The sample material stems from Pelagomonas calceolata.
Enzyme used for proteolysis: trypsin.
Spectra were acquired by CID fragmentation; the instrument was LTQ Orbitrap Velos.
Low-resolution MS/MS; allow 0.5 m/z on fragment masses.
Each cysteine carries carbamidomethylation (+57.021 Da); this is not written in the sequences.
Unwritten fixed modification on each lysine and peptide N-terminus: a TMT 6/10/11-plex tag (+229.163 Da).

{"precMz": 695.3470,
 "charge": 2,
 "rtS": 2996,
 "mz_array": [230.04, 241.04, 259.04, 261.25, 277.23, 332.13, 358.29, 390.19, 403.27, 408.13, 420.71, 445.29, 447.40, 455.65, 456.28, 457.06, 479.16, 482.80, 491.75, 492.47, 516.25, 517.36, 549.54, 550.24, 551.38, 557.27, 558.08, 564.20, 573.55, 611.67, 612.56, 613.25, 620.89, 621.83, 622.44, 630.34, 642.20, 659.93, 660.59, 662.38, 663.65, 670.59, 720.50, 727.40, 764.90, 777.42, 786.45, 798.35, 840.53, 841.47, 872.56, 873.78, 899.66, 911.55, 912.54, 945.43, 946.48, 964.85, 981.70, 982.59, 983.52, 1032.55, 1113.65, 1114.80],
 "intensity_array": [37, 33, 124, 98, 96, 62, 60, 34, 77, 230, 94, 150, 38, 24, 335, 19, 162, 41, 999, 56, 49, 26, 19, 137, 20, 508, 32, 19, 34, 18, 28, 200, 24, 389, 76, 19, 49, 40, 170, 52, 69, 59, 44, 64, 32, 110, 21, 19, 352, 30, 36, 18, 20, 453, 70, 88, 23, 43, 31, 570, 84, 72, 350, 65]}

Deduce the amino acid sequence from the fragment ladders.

The precursor sits at m/z 695.3470 with charge 2+, so the neutral mass is 1388.679 Da.

The y ladder begins at 19.018 (water plus a proton) and is read from the C-terminus:
y2 277.23: +258.21 = maybe E + E
y3 408.13: +130.90 = M
y4 479.16: +71.03 = A
y5 550.24: +71.08 = A
y7 720.50: +170.26 = perhaps A + V, or G + L/I (order unknown)
y8 777.42: +56.92 = G
y10 945.43: +168.01 = perhaps A + P (order unknown)
y11 1032.55: +87.12 = S
Whole peptide (MH+) minus the last y ion: 357.14 = Q with the terminal +229.16

In the b series, reading runs from the N-terminus and begins at a proton (1.007):
b1 358.29: +357.28 = Q with the terminal +229.16
b2 445.29: +87.00 = S
b4 613.25: +167.96 = perhaps A + P (order unknown)
b 727.40: +114.15 = maybe N, or G + G
b 840.53: +113.13 = L/I
b 911.55: +71.02 = A
b 982.59: +71.04 = A
b 1113.65: +131.06 = M
Subtract the last b ion from the whole peptide (MH+, less water): 258.03 = maybe E + E

From b 727.40, y 720.50 and the neutral mass: 57.21 = G

Together the steps give QS[gap 167.96]GGLAAM[gap 258.21], with each open stretch written as its mass. Leu and Ile weigh the same, so both are written L.

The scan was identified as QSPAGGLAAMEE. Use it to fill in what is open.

167.96 = PA (calculated 168.090)
258.21 = EE (calculated 258.085)
Calculated mass 1388.681 Da; observed 1388.679 Da.

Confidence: 99%
Explained peaks: y2+ +EE (277.23), y3+ +M (408.13), y4+ +A (479.16), y5+ +A (550.24), y7+ +GL (720.50), y8+ +G (777.42), y10+ +PA (945.43), y11+ +S (1032.55), b1+ +Q (358.29), b2+ +S (445.29), b4+ +PA (613.25), b6+ +GG (727.40), b7+ +L (840.53), b8+ +A (911.55), b9+ +A (982.59), b10+ +M (1113.65), y2-H2O+ (259.04), y3-H2O+ (390.19), y5+ 13C (551.38), b7+ 13C (841.47), b8+ 13C (912.54), y10+ 13C (946.48), b9+ 13C (983.52), b10+ 13C (1114.80)